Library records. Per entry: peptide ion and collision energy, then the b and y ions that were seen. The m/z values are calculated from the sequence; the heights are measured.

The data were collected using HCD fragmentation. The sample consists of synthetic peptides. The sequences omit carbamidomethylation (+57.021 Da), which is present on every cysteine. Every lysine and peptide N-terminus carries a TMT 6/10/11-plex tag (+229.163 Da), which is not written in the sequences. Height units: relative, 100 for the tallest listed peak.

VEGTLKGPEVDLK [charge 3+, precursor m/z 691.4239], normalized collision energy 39
(329.239;50) "b1"
(376.276;70) "y1"
(458.281;55) "b2"
(489.360;100) "y2"
(515.303;15) "b3"
(543.850;50) "b6++"
(572.361;30) "b7++"
(604.387;30) "y3"
(616.350;30) "b4"
(672.419;25) "y8++"
(685.408;70) "b9++"
(703.455;20) "y4"
(728.961;10) "y9++"
(729.434;30) "b5"
(734.942;5) "b10++"
(779.484;5) "y10++"
(792.456;75) "b11++"
(807.995;15) "y11++"
(832.498;10) "y5"
(848.998;10) "b12++"
(872.516;25) "y12++"
(929.551;35) "y6"
(986.572;45) "y7"

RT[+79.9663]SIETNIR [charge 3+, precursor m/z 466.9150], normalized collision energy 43
(175.119;100) "y1"
(193.639;50) "b1++"
(284.146;16) "b2++"
(288.203;17) "y2"
(327.662;3) "b3++"
(384.204;2) "b4++"
(386.271;4) "b1"
(402.246;21) "y3"
(448.726;7) "b5++"
(503.294;68) "y4"
(632.336;59) "y5"
(745.420;11) "y6"
(832.452;19) "y7"

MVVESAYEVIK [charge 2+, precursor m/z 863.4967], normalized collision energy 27
(361.211;65) "b1"
(376.276;100) "y1"
(460.279;81) "b2"
(489.360;52) "y2"
(559.348;57) "b3"
(588.428;43) "y3"
(688.390;55) "b4"
(717.471;23) "y4"
(775.422;26) "b5"
(846.459;42) "b6"
(880.534;43) "y5"
(951.571;23) "y6"
(1009.523;19) "b7"
(1038.603;41) "y7"
(1138.565;28) "b8"
(1167.646;29) "y8"
(1237.634;27) "b9"
(1266.714;31) "y9"
(1350.718;24) "b10"
(1365.783;21) "y10"

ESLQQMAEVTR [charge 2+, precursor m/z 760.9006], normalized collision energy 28
(175.119;100) "y1"
(276.167;22) "y2"
(359.213;99) "b1"
(375.235;76) "y3"
(446.245;47) "b2"
(504.278;10) "y4"
(559.329;47) "b3"
(575.315;19) "y5"
(687.387;42) "b4"
(706.355;22) "y6"
(815.446;55) "b5"
(834.414;29) "y7"
(946.487;25) "b6"
(962.472;33) "y8"
(1017.524;26) "b7"
(1075.556;18) "y9"
(1146.566;56) "b8"
(1162.589;52) "y10"
(1245.635;15) "b9"
(1346.682;18) "b10"

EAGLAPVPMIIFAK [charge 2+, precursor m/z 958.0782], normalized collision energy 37
(359.213;32) "b1"
(376.276;43) "y1"
(430.250;18) "b2"
(447.313;30) "y2"
(487.271;52) "b3"
(524.825;1) "y7++"
(594.381;44) "y3"
(600.355;86) "b4"
(671.393;100) "b5"
(707.465;25) "y4"
(768.445;15) "b6"
(820.549;11) "y5"
(867.514;47) "b7"
(951.590;3) "y6"
(1048.643;60) "y7"
(1095.607;9) "b9"
(1147.711;4) "y8"
(1208.691;9) "b10"
(1244.764;35) "y9"
(1315.801;12) "y10"
(1321.775;4) "b11"
(1468.844;2) "b12"
(1485.906;3) "y12"
(1539.881;2) "b13"
(1556.944;3) "y13"

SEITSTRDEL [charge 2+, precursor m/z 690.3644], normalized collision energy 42
(132.102;9) "y1"
(317.202;32) "b1"
(446.245;100) "b2"
(502.782;19) "b7++"
(532.273;5) "y4"
(559.329;56) "b3"
(560.296;42) "b8++"
(624.817;24) "b9++"
(633.320;16) "y5"
(660.377;51) "b4"
(720.352;12) "y6"
(747.409;32) "b5"
(821.400;28) "y7"
(848.456;14) "b6"
(934.484;27) "y8"
(1063.527;14) "y9"

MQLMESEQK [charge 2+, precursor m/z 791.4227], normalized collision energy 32
(361.211;82) "b1"
(376.276;52) "y1"
(489.269;100) "b2"
(504.334;58) "y2"
(602.353;75) "b3"
(633.377;25) "y3"
(720.409;71) "y4"
(733.394;51) "b4"
(849.452;51) "y5"
(862.436;69) "b5"
(949.468;25) "b6"
(980.492;72) "y6"
(1078.511;40) "b7"
(1093.576;50) "y7"
(1206.570;31) "b8"
(1221.635;47) "y8"

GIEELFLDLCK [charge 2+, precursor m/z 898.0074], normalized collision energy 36
(287.192;29) "b1"
(376.276;42) "y1"
(400.276;32) "b2"
(529.318;44) "b3"
(536.306;38) "y2"
(649.390;95) "y3"
(658.361;73) "b4"
(764.417;42) "y4"
(771.445;58) "b5"
(877.501;37) "y5"
(918.513;48) "b6"
(1024.570;43) "y6"
(1031.597;29) "b7"
(1137.654;29) "y7"
(1146.624;100) "b8"
(1259.708;17) "b9"
(1266.697;24) "y8"
(1395.739;26) "y9"
(1419.739;6) "b10"